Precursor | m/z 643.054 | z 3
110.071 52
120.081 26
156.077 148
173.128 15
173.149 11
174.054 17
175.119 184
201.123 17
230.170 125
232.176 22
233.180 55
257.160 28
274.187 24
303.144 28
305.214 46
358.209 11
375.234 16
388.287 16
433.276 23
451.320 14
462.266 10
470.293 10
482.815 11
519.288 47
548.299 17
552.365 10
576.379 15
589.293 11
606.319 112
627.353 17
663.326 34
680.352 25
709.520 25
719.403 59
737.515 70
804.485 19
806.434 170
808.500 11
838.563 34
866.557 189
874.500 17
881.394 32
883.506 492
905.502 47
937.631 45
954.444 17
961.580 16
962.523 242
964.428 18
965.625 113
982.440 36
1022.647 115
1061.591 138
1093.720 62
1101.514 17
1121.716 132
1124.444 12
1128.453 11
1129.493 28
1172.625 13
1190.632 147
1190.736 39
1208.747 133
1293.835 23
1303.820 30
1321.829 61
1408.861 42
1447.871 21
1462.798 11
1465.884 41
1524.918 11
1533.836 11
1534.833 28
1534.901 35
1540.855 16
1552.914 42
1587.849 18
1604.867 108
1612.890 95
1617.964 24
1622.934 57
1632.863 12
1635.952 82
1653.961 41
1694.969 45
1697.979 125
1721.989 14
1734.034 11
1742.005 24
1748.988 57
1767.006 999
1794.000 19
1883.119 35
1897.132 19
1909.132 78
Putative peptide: (tmtpro)-K(tmtpro)EVGVSISGSTVR (confidence 99%)
Chemical formula: C71[13C]14H149N19[15N]4O26 | Calculated monoisotopic mass: 1926.1395 Da | Backbone bonds with an ion: 12 of 12 | From protein: Titin (Ttn, A2ASS6) | Residues: 903-915
Fragment assignments: 175.119 is y1, 274.187 is y2, 375.234 is y3, 462.266 is y4, 519.288 is y5, 606.319 is y6, 719.403 is y7, 806.434 is y8, 905.502 is y9, 962.523 is y10, 1061.591 is y11, 1190.632 is y12, 737.515 is b1, 866.557 is b2, 965.625 is b3, 1022.647 is b4, 1121.716 is b5, 1208.747 is b6, 1321.829 is b7, 1408.861 is b8, 1465.884 is b9, 1552.914 is b10, 1653.961 is b11, 257.160 is y2-NH3, 358.209 is y3-NH3, 589.293 is y6-NH3, 1172.625 is y12-H2O, 1190.736 is b6-H2O, 1303.820 is b7-H2O, 1447.871 is b9-H2O, 1534.901 is b10-H2O, 1635.952 is b11-H2O, 709.520 is a1, 838.563 is a2, 937.631 is a3, 1093.720 is a5, 1293.835 is a7, 1524.918 is a10, 173.128 is int SI-CO, 201.123 is int SI, 305.214 is cleaved tag

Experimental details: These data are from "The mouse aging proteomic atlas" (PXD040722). Sample organism: Mus musculus. Sample details: strain: C57BL/6J; genotype: wild type; mixed in run: ages 6, 15, 24 and 30 months. The protease used was trypsin. The instrument in this experiment was Orbitrap Fusion Lumos.